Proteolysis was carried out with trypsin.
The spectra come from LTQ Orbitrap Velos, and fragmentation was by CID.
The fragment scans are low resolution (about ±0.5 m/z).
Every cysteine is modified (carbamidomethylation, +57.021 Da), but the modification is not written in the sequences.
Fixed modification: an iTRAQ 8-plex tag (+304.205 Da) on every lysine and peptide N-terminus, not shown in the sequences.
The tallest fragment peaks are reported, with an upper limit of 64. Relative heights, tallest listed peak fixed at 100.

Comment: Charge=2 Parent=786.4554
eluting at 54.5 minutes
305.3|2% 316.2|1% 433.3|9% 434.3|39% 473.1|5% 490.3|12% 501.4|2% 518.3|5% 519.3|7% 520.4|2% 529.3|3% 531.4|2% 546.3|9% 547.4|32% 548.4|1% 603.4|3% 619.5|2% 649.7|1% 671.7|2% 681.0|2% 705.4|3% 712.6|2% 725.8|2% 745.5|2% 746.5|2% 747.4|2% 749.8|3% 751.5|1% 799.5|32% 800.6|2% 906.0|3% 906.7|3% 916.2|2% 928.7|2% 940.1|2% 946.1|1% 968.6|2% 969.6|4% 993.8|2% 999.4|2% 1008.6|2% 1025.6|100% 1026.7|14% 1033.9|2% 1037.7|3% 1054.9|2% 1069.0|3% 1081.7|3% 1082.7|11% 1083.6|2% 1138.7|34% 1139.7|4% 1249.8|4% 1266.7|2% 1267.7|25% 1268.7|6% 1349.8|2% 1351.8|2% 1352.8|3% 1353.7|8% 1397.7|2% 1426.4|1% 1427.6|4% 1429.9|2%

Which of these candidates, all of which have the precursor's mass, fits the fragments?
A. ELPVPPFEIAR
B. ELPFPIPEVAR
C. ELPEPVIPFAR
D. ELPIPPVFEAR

C, namely ELPEPVIPFAR.

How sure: secure
Fragment matches:
434.3 → b1
490.3 → y4
519.3 → a2
529.3 → b2-18
547.4 → b2
548.4 → b2 iso1
603.4 → y5
799.5 → y7
800.6 → y7 iso1
969.6 → b6
1025.6 → y9
1026.7 → y9 iso1
1082.7 → b7
1083.6 → b7 iso1
1138.7 → y10
1139.7 → y10 iso1